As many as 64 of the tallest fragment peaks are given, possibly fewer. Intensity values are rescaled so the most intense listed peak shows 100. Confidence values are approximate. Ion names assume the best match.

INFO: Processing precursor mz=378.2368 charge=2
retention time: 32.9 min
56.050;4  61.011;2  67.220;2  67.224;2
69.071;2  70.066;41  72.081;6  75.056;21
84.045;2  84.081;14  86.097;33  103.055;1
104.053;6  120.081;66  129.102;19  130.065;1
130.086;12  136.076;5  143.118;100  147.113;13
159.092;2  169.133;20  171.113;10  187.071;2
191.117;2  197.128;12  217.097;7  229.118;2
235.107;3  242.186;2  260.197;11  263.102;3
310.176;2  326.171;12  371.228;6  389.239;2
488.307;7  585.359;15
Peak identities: 147.11 [y1 +K]; 260.20 [y2 +I]; 389.24 [y3 +E]; 488.31 [y4 +V]; 585.36 [y5 +P]; 171.11 [b2 +GI]; 129.10 [y1-H2O]; 130.09 [y1-NH3]; 242.19 [y2-H2O]; 371.23 [y3-H2O]; 143.12 [a2]; 169.13 [int. PV-CO]; 197.13 [int. PV]; 229.12 [int. VE]; 326.17 [int. PVE]; 70.07 [imm. P]; 72.08 [imm. V]; 84.05 [imm. E-H2O]; 84.08 [imm. K-NH3]; 86.10 [imm. L/I]
What it could be:
* GIPVEIK, confident
Modifications: none; Precursor error: +0.2 ppm; Share of listed intensity explained: 72%; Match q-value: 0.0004; Protein: MazG family protein (BG04_2352, A0A0B6AIS0); Observed mass: 754.459 Da; Order not fixed by the main ion series: G1-I2

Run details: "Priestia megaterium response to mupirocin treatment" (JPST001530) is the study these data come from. In terms of species, the sample is from Priestia megaterium NBRC 15308 = ATCC 14581. Sample conditions: strain: NBRC 15308 (ATCC 14581). Peptides were generated by digestion with trypsin. Mass spectrometer: Q Exactive.